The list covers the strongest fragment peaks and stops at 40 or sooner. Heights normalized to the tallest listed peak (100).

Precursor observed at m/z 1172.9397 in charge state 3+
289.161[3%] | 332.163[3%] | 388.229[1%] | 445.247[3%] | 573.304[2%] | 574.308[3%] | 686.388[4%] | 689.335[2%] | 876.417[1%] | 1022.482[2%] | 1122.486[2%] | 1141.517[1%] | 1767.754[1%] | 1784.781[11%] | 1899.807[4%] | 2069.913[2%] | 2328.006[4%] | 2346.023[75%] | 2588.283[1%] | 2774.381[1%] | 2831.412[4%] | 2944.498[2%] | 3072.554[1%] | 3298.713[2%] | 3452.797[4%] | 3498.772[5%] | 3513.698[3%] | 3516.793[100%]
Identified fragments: 2588.28 (y22), 2774.38 (y24), 2831.41 (y25), 2944.50 (y26), 3072.55 (y27), 3298.71 (y29), 332.16 (b3), 445.25 (b4), 573.30 (b5), 686.39 (b6), 3516.79 (parent)
Call: M[+15.9949]ALIQLGSVEEAIQALIELHNHDLGENHHLR
Probability correct: 60%
Close rivals: -

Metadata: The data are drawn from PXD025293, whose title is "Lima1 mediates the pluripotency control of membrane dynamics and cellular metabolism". Biological source: Mus musculus. Experimental condition: treatment: proximity-dependent biotinylation of Lima1 interactors; extract: anti-biotin antibody enrichment of biotinylated peptides. The sample was digested using trypsin. The mass spectrometer used for acquisition was timsTOF Pro. These are deconvoluted peaks, so an ion of higher charge, the precursor included, can appear at its 1+ m/z.